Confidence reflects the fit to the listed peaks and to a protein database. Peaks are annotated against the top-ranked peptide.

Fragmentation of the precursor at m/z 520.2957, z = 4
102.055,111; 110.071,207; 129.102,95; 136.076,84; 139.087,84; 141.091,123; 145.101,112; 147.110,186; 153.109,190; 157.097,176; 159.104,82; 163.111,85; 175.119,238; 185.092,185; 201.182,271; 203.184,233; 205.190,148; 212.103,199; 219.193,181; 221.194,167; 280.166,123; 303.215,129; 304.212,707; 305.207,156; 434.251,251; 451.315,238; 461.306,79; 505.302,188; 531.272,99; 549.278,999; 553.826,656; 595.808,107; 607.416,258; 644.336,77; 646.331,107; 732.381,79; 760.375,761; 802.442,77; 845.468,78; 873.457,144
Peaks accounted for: 549.278 [b(2)] | 760.375 [b(4)] | 304.212 [y(2)^2] | 553.826 [y(7)^2] | 607.416 [y(2)] | 434.251 [b(1)] | 175.119 [y(1)] | 212.103 [PN internal] | 505.302 [y(6)^2] | 185.092 [PS internal] | 157.097 [PS-28 internal] | 873.457 [b(5)] | 102.055 [imm. E] | 646.331 [b(3)] | 531.272 [b(2)-18] | 732.381 [a(4)] | 845.468 [a(5)]
Proposed sequence: [iTRAQ8plex]-EDPNLVPSISN[Deamidated]K[iTRAQ8plex]R (prob. 99%)
PTMs: an iTRAQ 8-plex tag on the N-terminus, deamidation on N11 and an iTRAQ 8-plex tag on K12; Molecular formula: C76[13C]14H152N24[15N]2O29; Precursor error: -4.4 ppm; Matched intensity: 62%; Precursor neutral mass: 2077.154 Da; Order not fixed by the main ion series: S8-N11

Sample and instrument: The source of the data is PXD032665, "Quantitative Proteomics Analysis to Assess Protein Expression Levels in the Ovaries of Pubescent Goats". The sample was sourced from Capra hircus. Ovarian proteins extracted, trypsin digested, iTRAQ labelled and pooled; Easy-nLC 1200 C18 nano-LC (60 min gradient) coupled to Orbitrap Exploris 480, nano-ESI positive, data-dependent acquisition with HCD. Sample details: strain: Anhui white goat; material: ovary; itraq mix: prepubertal and pubertal ovaries. Proteins were digested with trypsin.